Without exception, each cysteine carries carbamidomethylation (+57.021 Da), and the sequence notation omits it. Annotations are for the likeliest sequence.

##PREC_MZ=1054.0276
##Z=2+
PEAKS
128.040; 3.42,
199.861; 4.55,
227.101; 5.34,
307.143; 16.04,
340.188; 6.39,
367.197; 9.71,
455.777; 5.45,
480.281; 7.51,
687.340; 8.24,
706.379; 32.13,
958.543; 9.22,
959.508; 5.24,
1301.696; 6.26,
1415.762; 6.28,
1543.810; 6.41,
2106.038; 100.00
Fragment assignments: 307.143 (y2 +CK); 958.543 (b8); 1301.696 (b11 +ETL); 1415.762 (b12 +N); 1543.810 (b13 +Q)
Peptide call: LTYRPVIDETLNQQECK
How sure: 0.90
PTMs: only the fixed ones; Precursor mass error: -0.4 ppm; Matched intensity: 19%; Backbone bonds with an ion: 5 of 16; From protein: Succinate dehydrogenase [ubiquinone] flavoprotein subunit, mitochondrial (LOC113493067, A0A7E5VEH7); Neutral mass: 2106.041 Da

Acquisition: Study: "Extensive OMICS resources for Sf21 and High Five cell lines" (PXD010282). The study's record names Spodoptera frugiperda and Trichoplusia ni. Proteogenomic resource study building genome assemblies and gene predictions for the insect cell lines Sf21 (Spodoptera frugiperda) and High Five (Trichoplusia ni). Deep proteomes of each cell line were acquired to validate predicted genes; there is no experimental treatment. Sample conditions: strain: High Five; material: cells; extract: tryptic peptides, high pH reversed-phase prefractionated; method: MaxQuant Andromeda peak list, HCD FTMS. The digesting enzyme was trypsin. Multiply charged fragments may be listed at their singly charged m/z, since the data were charge-deconvoluted.